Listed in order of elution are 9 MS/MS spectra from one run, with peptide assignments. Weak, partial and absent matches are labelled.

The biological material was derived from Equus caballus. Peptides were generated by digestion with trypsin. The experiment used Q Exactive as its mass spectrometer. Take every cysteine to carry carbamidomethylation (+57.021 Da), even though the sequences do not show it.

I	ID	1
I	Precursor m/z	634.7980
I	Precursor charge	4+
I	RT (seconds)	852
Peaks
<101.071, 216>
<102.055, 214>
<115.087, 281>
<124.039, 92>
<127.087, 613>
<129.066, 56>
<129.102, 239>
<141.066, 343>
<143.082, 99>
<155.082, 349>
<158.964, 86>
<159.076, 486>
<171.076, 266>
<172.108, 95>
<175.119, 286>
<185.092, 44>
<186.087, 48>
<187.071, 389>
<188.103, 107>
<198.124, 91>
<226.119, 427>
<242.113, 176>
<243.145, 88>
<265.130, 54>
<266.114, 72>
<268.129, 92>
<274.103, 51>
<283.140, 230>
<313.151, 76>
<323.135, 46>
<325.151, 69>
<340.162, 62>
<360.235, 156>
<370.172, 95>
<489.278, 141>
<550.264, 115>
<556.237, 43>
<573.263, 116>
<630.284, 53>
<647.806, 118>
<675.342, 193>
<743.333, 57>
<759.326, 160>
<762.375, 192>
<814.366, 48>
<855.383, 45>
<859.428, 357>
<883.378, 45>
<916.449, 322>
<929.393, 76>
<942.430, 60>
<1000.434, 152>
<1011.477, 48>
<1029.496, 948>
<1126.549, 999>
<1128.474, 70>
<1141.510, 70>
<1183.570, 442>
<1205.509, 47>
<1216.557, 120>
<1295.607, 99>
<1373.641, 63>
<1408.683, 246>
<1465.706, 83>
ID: GESGNKGEP[Oxidation]GAAGPQGPP[Oxidation]GPSGEEGKR
Posterior probability: 75%
Next best: n/a
Explained peaks: 101.071 imm Q | 102.055 imm E | 115.087 int AA-CO | 127.087 int GP-CO | 129.066 int GA | 143.082 int AA | 155.082 int GP | 159.076 a(2)+ | 171.076 int P[Oxidation]G | 172.108 y(3)-NH3++ | 175.119 y(1)+ | 185.092 int PS | 186.087 int QG | 187.071 b(2)+ | 198.124 int PQ-CO | 226.119 int PQ | 242.113 int P[Oxidation]GA | 243.145 int NK | 268.129 int GPP[Oxidation] | 274.103 b(3)+ | 283.140 int GPQ | 313.151 int P[Oxidation]GAA | 325.151 int GPP[Oxidation]G | 340.162 int GPQG | 360.235 y(3)+ | 370.172 int P[Oxidation]GAAG | 489.278 y(4)+ | 550.264 int PQGPP[Oxidation]G | 556.237 b(6)-NH3+ | 573.263 b(6)+ | 630.284 b(7)+ | 647.806 y(13)-NH3++ | 675.342 y(6)+ | 759.326 b(8)+ | 762.375 y(7)+ | 859.428 y(8)+ | 916.449 y(9)+ | 929.393 b(10)+ | 1000.434 b(11)+ | 1011.477 y(10)-H2O+ | 1029.496 y(10)+ | 1126.549 y(11)+ | 1183.570 y(12)+ | 1408.683 y(14)+ | 1465.706 y(15)+

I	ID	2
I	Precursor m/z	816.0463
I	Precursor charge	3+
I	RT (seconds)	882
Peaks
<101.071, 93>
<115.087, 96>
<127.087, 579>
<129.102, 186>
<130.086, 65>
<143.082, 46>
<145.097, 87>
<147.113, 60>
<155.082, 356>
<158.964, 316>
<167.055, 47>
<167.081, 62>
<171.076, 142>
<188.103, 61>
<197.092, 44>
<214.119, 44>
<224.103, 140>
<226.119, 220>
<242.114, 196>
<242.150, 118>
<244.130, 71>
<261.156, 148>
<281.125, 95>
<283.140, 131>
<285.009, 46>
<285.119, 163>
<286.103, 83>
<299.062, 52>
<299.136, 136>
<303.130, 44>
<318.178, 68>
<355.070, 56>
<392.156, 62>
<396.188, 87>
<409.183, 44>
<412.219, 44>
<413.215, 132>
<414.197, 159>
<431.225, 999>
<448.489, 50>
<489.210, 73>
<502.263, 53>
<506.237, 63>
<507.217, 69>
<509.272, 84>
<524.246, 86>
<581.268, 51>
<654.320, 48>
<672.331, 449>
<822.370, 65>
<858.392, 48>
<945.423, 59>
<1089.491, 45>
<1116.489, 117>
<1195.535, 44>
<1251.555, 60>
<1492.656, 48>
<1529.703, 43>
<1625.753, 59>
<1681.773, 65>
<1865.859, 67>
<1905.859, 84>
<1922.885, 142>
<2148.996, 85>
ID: GPSGPQGPSGPP[Oxidation]GP[Oxidation]KGNSGEP[Oxidation]GAP[Oxidation]GNK
Posterior probability: 45%
Next best: GPSGPQGPSGP[Oxidation]P[Oxidation]GPKGNSGEP[Oxidation]GAP[Oxidation]GNK (25%)
Explained peaks (best match): 101.071 imm Q | 127.087 a(2)+ | 129.102 y(1)-H2O+ | 130.086 y(1)-NH3+ | 143.082 int P[Oxidation]G-CO | 147.113 y(1)+ | 155.082 b(2)+ | 171.076 int P[Oxidation]G | 214.119 a(3)+ | 224.103 b(3)-H2O+ | 226.119 int PQ | 242.114 b(3)+ | 242.150 int P[Oxidation]K | 244.130 y(2)-NH3+ | 261.156 y(2)+ | 281.125 b(4)-H2O+ | 283.140 int GPQ | 285.119 int P[Oxidation]GN | 299.136 b(4)+ | 318.178 y(3)+ | 396.188 b(5)+ | 412.219 int P[Oxidation]GP[Oxidation]K | 413.215 y(4)-H2O+ | 414.197 y(4)-NH3+ | 431.225 y(4)+ | 502.263 y(5)+ | 506.237 b(6)-H2O+ | 507.217 b(6)-NH3+ | 509.272 int PP[Oxidation]GP[Oxidation]K | 524.246 b(6)+ | 581.268 b(7)+ | 672.331 y(7)+ | 822.370 b(10)+ | 858.392 y(9)+ | 945.423 y(10)+ | 1089.491 b(13)+ | 1116.489 y(12)+ | 1681.773 y(18)+ | 1865.859 y(20)+ | 1905.859 y(21)-NH3+ | 1922.885 y(21)+

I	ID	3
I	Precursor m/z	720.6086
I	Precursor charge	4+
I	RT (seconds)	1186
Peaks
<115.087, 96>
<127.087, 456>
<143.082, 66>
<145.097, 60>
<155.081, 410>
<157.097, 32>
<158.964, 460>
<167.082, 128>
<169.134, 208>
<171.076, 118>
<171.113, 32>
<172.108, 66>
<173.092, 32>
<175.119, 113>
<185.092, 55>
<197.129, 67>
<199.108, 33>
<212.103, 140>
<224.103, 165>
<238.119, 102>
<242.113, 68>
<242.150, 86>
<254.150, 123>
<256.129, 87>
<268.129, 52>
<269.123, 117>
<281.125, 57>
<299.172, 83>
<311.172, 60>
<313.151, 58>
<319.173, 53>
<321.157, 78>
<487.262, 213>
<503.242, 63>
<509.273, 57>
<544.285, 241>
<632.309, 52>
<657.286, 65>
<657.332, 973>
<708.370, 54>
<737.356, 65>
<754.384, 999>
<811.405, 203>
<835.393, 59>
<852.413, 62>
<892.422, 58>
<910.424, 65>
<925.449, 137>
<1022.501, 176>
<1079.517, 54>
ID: GP[Oxidation]KGENGPVGPTGPVGAAGPSGPNGPP[Oxidation]GPAGSR
Posterior probability: 30%
Next best: n/a
Explained peaks: 127.087 int GP-CO | 143.082 a(2)+ | 155.081 int GP | 157.097 int VG | 167.082 int PS-H2O | 169.134 int PV-CO | 171.076 b(2)+ | 171.113 int PT-CO | 175.119 y(1)+ | 185.092 int PS | 197.129 int PV | 199.108 int PT | 212.103 int PN | 224.103 int GPS-H2O | 238.119 int GPT-H2O | 242.113 int GPS | 242.150 int P[Oxidation]K | 254.150 int GPV | 256.129 int GPT | 268.129 int GPP[Oxidation] | 269.123 int NGP | 299.172 b(3)+ | 311.172 int GPVG | 313.151 int GPTG | 319.173 y(3)+ | 487.262 y(5)+ | 503.242 y(11)-NH3++ | 509.273 int PVGPTG | 544.285 y(6)+ | 632.309 y(14)++ | 657.332 y(7)+ | 737.356 y(8)-NH3+ | 754.384 y(8)+ | 811.405 y(9)+ | 835.393 b(9)-NH3+ | 892.422 b(10)-NH3+ | 925.449 y(10)+ | 1022.501 y(11)+ | 1079.517 y(12)+

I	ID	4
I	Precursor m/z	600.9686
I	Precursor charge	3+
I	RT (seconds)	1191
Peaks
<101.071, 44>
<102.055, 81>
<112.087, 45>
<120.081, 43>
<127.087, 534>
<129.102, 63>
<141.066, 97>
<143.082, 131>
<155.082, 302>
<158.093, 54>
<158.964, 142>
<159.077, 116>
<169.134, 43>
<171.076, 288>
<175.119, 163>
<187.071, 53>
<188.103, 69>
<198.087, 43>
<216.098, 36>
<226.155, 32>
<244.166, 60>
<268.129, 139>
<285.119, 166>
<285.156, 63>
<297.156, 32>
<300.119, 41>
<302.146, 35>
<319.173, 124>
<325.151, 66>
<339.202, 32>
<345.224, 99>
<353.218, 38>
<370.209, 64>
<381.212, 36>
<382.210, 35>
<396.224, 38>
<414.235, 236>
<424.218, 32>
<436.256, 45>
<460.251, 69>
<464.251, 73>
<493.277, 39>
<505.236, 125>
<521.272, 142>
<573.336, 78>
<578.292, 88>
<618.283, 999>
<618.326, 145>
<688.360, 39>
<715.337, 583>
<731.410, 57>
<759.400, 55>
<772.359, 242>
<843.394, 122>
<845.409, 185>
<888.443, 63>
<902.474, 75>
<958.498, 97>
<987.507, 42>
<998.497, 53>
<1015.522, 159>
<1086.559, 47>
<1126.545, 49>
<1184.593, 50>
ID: GPP[Oxidation]GPVGPP[Oxidation]GLAGPP[Oxidation]GESGR
Posterior probability: 70%
Next best: n/a
Explained peaks: 102.055 imm E | 112.087 imm R-NH3 | 127.087 a(2)+ | 143.082 int P[Oxidation]G-CO | 155.082 b(2)+ | 158.093 y(1)-NH3+ | 159.077 int GE-CO | 171.076 int P[Oxidation]G | 175.119 y(1)+ | 187.071 int GE | 216.098 y(4)-NH3++ | 268.129 b(3)+ | 297.156 a(4)+ | 300.119 int P[Oxidation]GE | 302.146 y(3)-NH3+ | 319.173 y(3)+ | 325.151 b(4)+ | 339.202 int LAGP | 381.212 int PP[Oxidation]GL | 424.218 int P[Oxidation]GPVG | 464.251 int PP[Oxidation]GPV | 493.277 a(6)+ | 505.236 y(5)+ | 521.272 b(6)+ | 578.292 b(7)+ | 618.283 y(6)+ | 715.337 y(7)+ | 772.359 y(8)+ | 843.394 y(9)+ | 845.409 b(10)+ | 958.498 b(11)+ | 1086.559 b(13)+ | 1126.545 y(12)+

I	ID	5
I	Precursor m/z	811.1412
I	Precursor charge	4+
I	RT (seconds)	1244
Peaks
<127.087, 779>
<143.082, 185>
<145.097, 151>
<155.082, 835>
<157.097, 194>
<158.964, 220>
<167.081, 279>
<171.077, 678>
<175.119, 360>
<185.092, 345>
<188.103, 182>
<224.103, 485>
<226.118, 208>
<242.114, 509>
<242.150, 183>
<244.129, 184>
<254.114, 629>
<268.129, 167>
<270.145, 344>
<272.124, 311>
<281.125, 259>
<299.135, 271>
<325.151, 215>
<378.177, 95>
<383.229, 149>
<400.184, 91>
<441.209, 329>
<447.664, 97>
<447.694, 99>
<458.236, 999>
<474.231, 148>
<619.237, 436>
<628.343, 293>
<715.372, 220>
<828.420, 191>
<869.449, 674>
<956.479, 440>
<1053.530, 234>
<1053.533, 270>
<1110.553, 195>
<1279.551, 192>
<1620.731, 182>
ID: GPSGPP[Oxidation]GP[Oxidation]DGNKGEP[Oxidation]GVLGAP[Oxidation]GTAGPSGPSGLPGER
Posterior probability: 25%
Next best: GPSGP[Oxidation]P[Oxidation]GPDGNKGEP[Oxidation]GVLGAP[Oxidation]GTAGPSGPSGLPGER (10%)
Explained peaks (best match): 127.087 a(2)+ | 143.082 int P[Oxidation]G-CO | 155.082 b(2)+ | 157.097 int GV | 167.081 int PS-H2O | 171.077 int P[Oxidation]G | 175.119 y(1)+ | 185.092 int PS | 224.103 b(3)-H2O+ | 226.118 int AGP | 242.114 b(3)+ | 242.150 int LGA | 254.114 int P[Oxidation]GT-H2O | 268.129 int GPP[Oxidation] | 270.145 int P[Oxidation]GV | 272.124 int P[Oxidation]GT | 281.125 b(4)-H2O+ | 299.135 b(4)+ | 325.151 int GPP[Oxidation]G | 378.177 b(5)-H2O+ | 383.229 int P[Oxidation]GVL | 400.184 int P[Oxidation]GTAG | 441.209 y(4)-NH3+ | 458.236 y(4)+ | 628.343 y(6)+ | 715.372 y(7)+ | 869.449 y(9)+ | 956.479 y(10)+ | 1053.533 y(11)+ | 1110.553 y(12)+ | 1279.551 b(14)+

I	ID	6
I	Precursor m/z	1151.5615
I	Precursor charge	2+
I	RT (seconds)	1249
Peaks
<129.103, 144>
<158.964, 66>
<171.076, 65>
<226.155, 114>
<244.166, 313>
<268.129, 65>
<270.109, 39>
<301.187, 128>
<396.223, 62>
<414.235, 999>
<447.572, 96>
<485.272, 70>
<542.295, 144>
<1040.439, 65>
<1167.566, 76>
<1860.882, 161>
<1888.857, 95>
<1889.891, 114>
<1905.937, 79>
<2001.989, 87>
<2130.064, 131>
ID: AGMP[Oxidation]GPPGPVGPKGENGSVGEP[Oxidation]GPK
Posterior probability: 15%
Next best: AGMPGPP[Oxidation]GPVGPKGENGSVGEP[Oxidation]GPK (15%)
Explained peaks (best match): 129.103 y(1)-H2O+ | 171.076 int P[Oxidation]G | 226.155 y(2)-H2O+ | 244.166 y(2)+ | 268.129 int P[Oxidation]GP | 301.187 y(3)+ | 396.223 y(4)-H2O+ | 414.235 y(4)+ | 1860.882 a(21)+ | 1888.857 b(21)+

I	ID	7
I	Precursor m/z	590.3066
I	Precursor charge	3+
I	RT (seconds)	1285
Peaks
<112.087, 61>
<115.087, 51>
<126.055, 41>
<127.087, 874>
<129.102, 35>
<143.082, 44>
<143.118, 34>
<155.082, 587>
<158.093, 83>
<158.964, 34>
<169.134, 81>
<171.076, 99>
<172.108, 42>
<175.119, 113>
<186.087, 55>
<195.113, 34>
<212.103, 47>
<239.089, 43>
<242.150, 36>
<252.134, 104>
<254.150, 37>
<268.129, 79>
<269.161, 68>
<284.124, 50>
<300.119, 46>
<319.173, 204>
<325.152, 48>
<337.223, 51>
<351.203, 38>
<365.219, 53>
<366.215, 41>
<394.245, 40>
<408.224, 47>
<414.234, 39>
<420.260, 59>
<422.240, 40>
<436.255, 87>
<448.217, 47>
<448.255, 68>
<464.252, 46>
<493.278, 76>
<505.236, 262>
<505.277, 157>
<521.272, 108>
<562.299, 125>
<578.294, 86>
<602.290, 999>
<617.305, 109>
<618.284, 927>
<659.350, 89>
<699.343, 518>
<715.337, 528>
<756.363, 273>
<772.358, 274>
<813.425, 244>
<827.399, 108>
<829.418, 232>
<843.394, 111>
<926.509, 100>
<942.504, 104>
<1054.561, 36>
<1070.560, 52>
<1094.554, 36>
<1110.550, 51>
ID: GPPGPVGPP[Oxidation]GLAGPPGESGR
Posterior probability: 35%
Next best: GPPGPVGPPGLAGPP[Oxidation]GESGR (25%); GPP[Oxidation]GPVGPPGLAGPPGESGR (15%)
Explained peaks (best match): 112.087 imm R-NH3 | 127.087 a(2)+ | 143.082 int P[Oxidation]G-CO | 155.082 b(2)+ | 158.093 y(1)-NH3+ | 171.076 int P[Oxidation]G | 175.119 y(1)+ | 195.113 int PP | 242.150 int GLA | 252.134 b(3)+ | 254.150 int GPV | 268.129 int GPP[Oxidation] | 284.124 int PGE | 319.173 y(3)+ | 325.152 int GPP[Oxidation]G | 351.203 int PGPV | 408.224 int PGPVG | 448.217 y(4)+ | 448.255 int PPGPV | 464.252 int PVGPP[Oxidation] | 505.236 y(5)+ | 505.277 b(6)+ | 521.272 int PVGPP[Oxidation]G | 562.299 b(7)+ | 602.290 y(6)+ | 659.350 b(8)+ | 699.343 y(7)+ | 756.363 y(8)+ | 827.399 y(9)+ | 829.418 b(10)+ | 942.504 b(11)+ | 1070.560 b(13)+ | 1110.550 y(12)+

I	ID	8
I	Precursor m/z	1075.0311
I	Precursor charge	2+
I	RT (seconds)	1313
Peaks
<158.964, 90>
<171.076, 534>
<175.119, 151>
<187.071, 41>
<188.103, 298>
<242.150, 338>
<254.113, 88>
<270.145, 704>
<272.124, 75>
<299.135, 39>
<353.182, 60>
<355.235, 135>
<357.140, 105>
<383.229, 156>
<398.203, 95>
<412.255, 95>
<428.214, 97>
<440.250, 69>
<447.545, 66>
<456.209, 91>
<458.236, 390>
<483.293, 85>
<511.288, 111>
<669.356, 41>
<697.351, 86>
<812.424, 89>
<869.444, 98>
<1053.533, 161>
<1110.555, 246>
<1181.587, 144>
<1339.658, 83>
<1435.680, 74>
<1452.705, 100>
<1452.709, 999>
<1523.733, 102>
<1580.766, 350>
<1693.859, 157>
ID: GEP[Oxidation]GVLGAP[Oxidation]GTAGPSGPSGLPGER
Posterior probability: 70%
Next best: n/a
Explained peaks: 171.076 int P[Oxidation]G | 175.119 y(1)+ | 187.071 b(2)+ | 242.150 int LGA | 270.145 int P[Oxidation]GV | 272.124 a(3)+ | 299.135 int GAP[Oxidation]G | 357.140 b(4)+ | 383.229 int P[Oxidation]GVL | 428.214 a(5)+ | 440.250 int P[Oxidation]GVLG | 456.209 b(5)+ | 458.236 y(4)+ | 511.288 int P[Oxidation]GVLGA | 669.356 a(8)+ | 697.351 b(8)+ | 812.424 y(8)+ | 869.444 y(9)+ | 1053.533 y(11)+ | 1110.555 y(12)+ | 1181.587 y(13)+ | 1339.658 y(15)+ | 1435.680 y(16)-NH3+ | 1452.709 y(16)+ | 1523.733 y(17)+ | 1580.766 y(18)+ | 1693.859 y(19)+

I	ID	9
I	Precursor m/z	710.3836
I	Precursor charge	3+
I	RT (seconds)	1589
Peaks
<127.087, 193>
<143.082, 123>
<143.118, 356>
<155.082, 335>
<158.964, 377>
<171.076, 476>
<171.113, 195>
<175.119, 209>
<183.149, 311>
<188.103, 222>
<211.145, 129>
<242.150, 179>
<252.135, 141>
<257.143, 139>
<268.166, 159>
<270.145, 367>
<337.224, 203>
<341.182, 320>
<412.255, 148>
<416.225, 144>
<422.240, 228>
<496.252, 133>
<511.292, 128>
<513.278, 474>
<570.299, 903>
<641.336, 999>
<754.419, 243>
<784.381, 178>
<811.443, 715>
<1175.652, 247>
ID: GLP[Oxidation]GVAGSLGEPGPLGIAGPP[Oxidation]GAR
Posterior probability: 35%
Next best: n/a
Explained peaks: 127.087 int PG-CO | 143.082 int P[Oxidation]G-CO | 143.118 a(2)+ | 155.082 int PG | 171.076 int P[Oxidation]G | 171.113 b(2)+ | 175.119 y(1)+ | 183.149 int PL-CO | 211.145 int PL | 242.150 int GIA | 252.135 int PGP | 257.143 y(5)++ | 268.166 int GPL | 270.145 int P[Oxidation]GV | 341.182 b(4)+ | 416.225 y(4)+ | 422.240 b(5)-H2O+ | 496.252 y(5)-NH3+ | 511.292 b(6)+ | 513.278 y(5)+ | 570.299 y(6)+ | 641.336 y(7)+ | 754.419 y(8)+ | 811.443 y(9)+ | 1175.652 y(13)+